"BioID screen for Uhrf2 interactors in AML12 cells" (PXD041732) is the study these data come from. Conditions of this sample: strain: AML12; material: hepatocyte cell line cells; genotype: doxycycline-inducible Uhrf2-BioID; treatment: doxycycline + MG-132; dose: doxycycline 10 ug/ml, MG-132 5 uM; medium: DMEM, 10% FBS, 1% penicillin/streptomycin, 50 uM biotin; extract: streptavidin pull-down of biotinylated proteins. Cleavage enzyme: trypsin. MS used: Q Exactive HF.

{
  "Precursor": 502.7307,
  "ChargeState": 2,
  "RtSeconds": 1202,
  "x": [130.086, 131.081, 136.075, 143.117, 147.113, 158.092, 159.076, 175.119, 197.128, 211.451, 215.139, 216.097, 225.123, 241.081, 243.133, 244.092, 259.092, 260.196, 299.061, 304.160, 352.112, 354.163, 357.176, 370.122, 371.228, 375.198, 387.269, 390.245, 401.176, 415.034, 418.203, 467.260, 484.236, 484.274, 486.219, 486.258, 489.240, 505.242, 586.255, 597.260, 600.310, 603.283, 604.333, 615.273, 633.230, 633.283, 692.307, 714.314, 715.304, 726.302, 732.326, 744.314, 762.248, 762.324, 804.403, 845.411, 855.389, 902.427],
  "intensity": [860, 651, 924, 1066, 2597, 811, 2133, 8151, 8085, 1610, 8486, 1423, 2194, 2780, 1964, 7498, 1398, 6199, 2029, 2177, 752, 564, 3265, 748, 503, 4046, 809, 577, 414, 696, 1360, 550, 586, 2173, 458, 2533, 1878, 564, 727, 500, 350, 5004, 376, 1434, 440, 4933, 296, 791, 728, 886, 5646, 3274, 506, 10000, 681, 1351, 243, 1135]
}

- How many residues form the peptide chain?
  The peptide has 8 residues.

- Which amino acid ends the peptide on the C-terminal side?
  That is arginine (R).

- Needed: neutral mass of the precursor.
  From (m/z − 1.00728) × 2 we get 1003.447 Da.

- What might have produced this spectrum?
  EIEEEAER
Certainty: 99%

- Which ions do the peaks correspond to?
  762.32 → y6
215.14 → a2
175.12 → y1
633.28 → y5
375.20 → y3
744.31 → y6-H2O
225.12 → b2-H2O
304.16 → y2
243.13 → b2
615.27 → y5-H2O
158.09 → y1-NH3
354.16 → b3-H2O
Probable second peptide in the scan: TGLENAQDR/2 at m/z 502.24, with b2 159.08, y3 418.20, y4 489.24, y5 603.28, y6 732.33, y7 845.41, y8 902.43